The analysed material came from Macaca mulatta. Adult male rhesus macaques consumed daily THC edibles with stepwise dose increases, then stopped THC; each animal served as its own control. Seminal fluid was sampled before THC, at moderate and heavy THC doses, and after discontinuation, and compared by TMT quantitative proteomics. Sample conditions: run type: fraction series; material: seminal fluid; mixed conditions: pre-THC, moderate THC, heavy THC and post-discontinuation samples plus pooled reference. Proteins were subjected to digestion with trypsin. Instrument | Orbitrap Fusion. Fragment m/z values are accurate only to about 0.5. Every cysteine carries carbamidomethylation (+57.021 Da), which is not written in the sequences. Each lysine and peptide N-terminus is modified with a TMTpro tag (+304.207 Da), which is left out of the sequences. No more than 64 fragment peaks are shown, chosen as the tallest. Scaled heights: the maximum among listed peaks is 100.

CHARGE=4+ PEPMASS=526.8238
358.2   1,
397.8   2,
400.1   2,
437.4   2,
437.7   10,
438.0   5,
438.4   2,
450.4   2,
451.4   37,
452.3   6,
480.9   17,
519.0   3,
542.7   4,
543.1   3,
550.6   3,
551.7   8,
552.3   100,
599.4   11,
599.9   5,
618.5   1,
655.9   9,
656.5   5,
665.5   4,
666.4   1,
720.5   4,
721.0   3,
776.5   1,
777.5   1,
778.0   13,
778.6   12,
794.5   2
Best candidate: VVDKFLEDVK - 90%
Modified residues: only the fixed ones; Elemental formula: C79[13C]21H165N15[15N]6O26; Theoretical neutral mass: 2103.2761 Da; Precursor mass error: -4.8 ppm; Matched intensity: 33%; Bond coverage: 5 of 9; Observed mass: 2103.266 Da
Peak identities:
451.4: y1
550.6: y2
665.5: y3
794.5: y4
397.8: y4++
599.4: b5++
655.9: b6++
720.5: b7++
778.0: b8++
452.3: y1 M+1
666.4: y3 M+1